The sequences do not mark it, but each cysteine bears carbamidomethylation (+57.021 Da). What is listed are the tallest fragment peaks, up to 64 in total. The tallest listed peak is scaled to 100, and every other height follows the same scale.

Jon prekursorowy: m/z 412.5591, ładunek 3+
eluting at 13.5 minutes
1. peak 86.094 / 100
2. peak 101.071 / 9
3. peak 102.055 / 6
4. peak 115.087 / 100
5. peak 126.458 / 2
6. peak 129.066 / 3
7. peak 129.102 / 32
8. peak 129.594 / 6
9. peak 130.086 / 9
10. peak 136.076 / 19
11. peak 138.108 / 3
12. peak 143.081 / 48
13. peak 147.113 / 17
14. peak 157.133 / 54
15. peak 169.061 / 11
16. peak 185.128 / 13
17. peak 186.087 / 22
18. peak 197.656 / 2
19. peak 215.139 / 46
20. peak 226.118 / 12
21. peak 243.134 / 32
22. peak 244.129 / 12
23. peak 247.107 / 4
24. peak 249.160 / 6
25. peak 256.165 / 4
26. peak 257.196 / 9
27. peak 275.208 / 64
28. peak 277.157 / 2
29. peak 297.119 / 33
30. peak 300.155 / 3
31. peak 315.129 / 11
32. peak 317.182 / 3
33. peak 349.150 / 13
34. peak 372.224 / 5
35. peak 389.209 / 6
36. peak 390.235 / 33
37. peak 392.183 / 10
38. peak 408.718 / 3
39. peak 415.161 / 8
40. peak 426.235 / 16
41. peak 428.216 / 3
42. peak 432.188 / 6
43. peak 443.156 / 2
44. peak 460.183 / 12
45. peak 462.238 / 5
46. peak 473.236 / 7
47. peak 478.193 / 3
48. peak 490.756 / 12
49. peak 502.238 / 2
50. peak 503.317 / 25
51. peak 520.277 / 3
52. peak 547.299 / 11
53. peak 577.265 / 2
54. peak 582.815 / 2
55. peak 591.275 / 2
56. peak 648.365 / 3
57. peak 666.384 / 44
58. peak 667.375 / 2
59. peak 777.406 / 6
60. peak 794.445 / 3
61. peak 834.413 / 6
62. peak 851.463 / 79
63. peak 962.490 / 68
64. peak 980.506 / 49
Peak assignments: 147.11 y1 +K, 275.21 y2 +K, 138.11 y2^2+, 390.24 y3 +D, 503.32 y4 +I, 666.38 y5 +Y, 794.45 y6 +Q, 851.46 y7 +G, 426.24 y7^2+, 980.51 y8 +E, 490.76 y8^2+, 547.30 y9^2+ +I, 582.82 y10^2+ +A, 143.08 b2 +AA, 256.17 b3 +I, 129.10 y1-H2O, 130.09 y1-NH3, 257.20 y2-H2O, 129.59 y2-NH3^2+, 372.22 y3-H2O, 648.37 y5-H2O, 389.21 y6-NH3^2+, 962.49 y8-H2O, 115.09 a2, 157.13 int. AI-CO, 185.13 int. AI, 186.09 int. GQ, 215.14 int. IE-CO, 243.13 int. IE, 244.13 int. DK, 249.16 int. YI-CO, 277.16 int. YI, 297.12 int. EGQ-H2O, 300.16 int. IEG, 315.13 int. EGQ, 349.15 int. GQY, 392.18 int. YID, 428.22 int. IEGQ, 462.24 int. GQYI, 478.19 int. EGQY, 520.28 int. YIDK, 101.07 immonium Q, 102.06 immonium E, 136.08 immonium Y
Hits:
1. AAIEGQYIDKK [99%]
Formula: C55H90N14O18
Precursor mass error: -0.2 ppm
Backbone bonds with an ion: 10 of 10
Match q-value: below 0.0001
From protein: Small ribosomal subunit protein uS17 N-terminal domain-containing protein (SMACR_02834, A0A8S8ZVD6)
Observed mass: 1234.655 Da
Cleavage: one end was not made by the enzyme

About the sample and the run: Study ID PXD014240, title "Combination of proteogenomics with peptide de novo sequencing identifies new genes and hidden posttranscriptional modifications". The sample was sourced from Sordaria macrospora. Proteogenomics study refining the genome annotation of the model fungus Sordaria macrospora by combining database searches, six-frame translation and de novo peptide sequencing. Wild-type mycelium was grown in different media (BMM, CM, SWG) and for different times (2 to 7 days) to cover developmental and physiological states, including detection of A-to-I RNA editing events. Proteolysis was carried out with trypsin.